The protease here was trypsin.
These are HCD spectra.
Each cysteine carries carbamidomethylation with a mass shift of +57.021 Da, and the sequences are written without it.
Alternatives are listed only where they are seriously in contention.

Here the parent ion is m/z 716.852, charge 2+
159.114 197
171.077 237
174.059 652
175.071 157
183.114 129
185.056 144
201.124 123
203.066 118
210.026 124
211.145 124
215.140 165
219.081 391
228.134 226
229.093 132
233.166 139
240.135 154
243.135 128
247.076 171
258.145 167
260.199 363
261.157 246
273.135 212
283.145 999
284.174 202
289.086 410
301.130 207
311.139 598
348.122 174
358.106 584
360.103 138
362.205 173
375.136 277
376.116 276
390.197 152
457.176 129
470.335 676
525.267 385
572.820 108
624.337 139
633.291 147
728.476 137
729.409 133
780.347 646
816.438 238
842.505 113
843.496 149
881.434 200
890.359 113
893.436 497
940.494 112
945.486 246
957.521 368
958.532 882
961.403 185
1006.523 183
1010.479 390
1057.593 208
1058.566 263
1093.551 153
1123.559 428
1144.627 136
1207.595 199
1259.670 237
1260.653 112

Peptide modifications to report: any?
Modifications to report: none.

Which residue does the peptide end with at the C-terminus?
It is lysine (K).

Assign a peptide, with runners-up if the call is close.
{"DMQLESGFQIHK": "near certain"}

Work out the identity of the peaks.
219.081 a2 | 247.076 b2 | 284.174 y2 | 358.106 b3-NH3 | 375.136 b3 | 729.409 y6 | 816.438 y7 | 945.486 y8 | 1058.566 y9

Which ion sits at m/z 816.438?
It is y7 at m/z 816.438: the last 7 residues (SGFQIHK), charge 1+.

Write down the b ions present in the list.
b2 and b3.

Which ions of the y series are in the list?
y2, y6, y7, y8 and y9.